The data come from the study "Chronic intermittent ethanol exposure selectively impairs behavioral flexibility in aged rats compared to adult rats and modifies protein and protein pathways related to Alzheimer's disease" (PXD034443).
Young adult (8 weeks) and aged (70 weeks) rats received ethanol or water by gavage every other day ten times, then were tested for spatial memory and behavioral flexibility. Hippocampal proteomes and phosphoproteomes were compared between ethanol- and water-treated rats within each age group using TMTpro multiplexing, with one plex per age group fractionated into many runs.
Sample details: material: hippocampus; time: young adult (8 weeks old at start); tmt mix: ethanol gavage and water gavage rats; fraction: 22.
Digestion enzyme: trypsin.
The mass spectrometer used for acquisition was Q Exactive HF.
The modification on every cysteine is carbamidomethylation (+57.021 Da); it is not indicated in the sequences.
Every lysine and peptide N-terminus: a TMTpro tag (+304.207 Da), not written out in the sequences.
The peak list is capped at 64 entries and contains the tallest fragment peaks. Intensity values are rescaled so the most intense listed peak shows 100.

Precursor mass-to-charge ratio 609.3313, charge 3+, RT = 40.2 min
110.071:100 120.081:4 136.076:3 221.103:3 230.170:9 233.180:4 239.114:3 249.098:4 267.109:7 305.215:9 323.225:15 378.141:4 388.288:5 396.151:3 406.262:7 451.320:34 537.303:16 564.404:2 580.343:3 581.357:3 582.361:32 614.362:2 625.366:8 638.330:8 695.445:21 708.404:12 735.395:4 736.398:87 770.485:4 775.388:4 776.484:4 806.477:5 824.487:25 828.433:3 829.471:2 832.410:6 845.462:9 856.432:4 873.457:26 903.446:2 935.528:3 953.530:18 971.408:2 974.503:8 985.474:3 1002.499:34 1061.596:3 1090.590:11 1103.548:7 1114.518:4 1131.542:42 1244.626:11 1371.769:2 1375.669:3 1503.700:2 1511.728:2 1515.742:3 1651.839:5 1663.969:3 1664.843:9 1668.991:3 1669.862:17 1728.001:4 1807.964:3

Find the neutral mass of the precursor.
It is 1824.972 Da, since (m/z − 1.00728) × 3 gives that value.

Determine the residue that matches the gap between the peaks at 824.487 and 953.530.
The step is 129.043; glutamate (E) has residue mass 129.043 and matches it.

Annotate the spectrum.
110.071 -> immonium H, 736.398 -> b4, 1131.542 -> b7, 451.320 -> y1, 1002.499 -> b6, 582.361 -> y2, 873.457 -> b5, 824.487 -> y4, 695.445 -> y3, 953.530 -> y5, 537.303 -> b2, 708.404 -> a4, 1090.590 -> y6, 1244.626 -> b8, 305.215 -> intact tag, 845.462 -> a5, 974.503 -> a6, 267.109 -> internal HE, 1103.548 -> a7, 406.262 -> b1, 806.477 -> y4-18, 378.141 -> internal HEE-18, 1114.518 -> b7-17, 856.432 -> b5-17, 249.098 -> internal HE-18, 580.343 -> a3, 985.474 -> b6-17, 396.151 -> internal HEE, 1375.669 -> b9, 239.114 -> internal HE-28, 935.528 -> y5-18

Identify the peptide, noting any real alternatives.
TMAQHEELMK
Probability: 0.99

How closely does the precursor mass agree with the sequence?
Error in ppm: -0.1 (calculated m/z 609.3314).

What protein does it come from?
Nucleoprotein TPR (Tpr, F1MA98), residues 1255 to 1264.